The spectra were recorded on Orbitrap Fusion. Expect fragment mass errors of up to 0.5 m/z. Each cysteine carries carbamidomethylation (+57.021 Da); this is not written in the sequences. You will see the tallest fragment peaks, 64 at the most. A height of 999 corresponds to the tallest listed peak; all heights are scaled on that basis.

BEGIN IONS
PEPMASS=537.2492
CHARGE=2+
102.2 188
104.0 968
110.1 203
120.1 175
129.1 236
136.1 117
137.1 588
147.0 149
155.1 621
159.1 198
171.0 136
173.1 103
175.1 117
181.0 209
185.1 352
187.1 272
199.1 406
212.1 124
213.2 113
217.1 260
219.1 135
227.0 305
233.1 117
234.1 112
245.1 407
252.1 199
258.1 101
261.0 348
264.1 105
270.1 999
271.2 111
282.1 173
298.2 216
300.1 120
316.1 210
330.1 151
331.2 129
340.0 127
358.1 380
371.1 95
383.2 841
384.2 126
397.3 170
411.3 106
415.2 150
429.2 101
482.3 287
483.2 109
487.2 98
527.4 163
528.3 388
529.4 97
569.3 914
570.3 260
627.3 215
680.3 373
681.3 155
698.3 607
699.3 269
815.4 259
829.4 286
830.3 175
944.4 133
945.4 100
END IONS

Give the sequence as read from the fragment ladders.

The precursor sits at m/z 537.2492 with charge 2+, so the neutral mass is 1072.484 Da.

From a start of water plus a proton (19.018), the y ions read from the C-terminal end:
y ion 155.1: +136.1 = a gap (residues unknown)
y ion 270.1: +115.0 = D
y ion 383.2: +113.1 = L/I
y ion 482.3: +99.1 = V
y ion 569.3: +87.0 = S
y ion 698.3: +129.0 = E
y ion 829.4: +131.1 = M
y ion 944.4: +115.0 = D
From the end of the y ladder to the whole peptide (MH+): 129.1 = E

What the steps support is EDMESVLD[136.1 Da]; they leave the rest open. Leu and Ile weigh the same, so both are written L.

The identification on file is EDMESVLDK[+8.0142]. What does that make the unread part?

Gap 136.1 -> K[+8.0142] (136.109)
Total: 1072.484 Da calculated, 1072.484 Da from the precursor.

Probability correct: 99%
Annotation: imm(M) = 104.0, y_1-H2O = 137.1, y_1 = 155.1, a_2 = 217.1, b_2-H2O = 227.0, b_2 = 245.1, y_2-H2O = 252.1, y_2 = 270.1, b_3-H2O = 358.1, y_3 = 383.2, y_3 M+1 = 384.2, y_7++ = 415.2, y_4 = 482.3, y_4 M+1 = 483.2, b_4-H2O = 487.2, prec-H2O++ = 528.3, y_5 = 569.3, y_5 M+1 = 570.3, y_6 = 698.3, y_6 M+1 = 699.3, y_7 = 829.4, y_7 M+1 = 830.3, y_8 = 944.4, y_8 M+1 = 945.4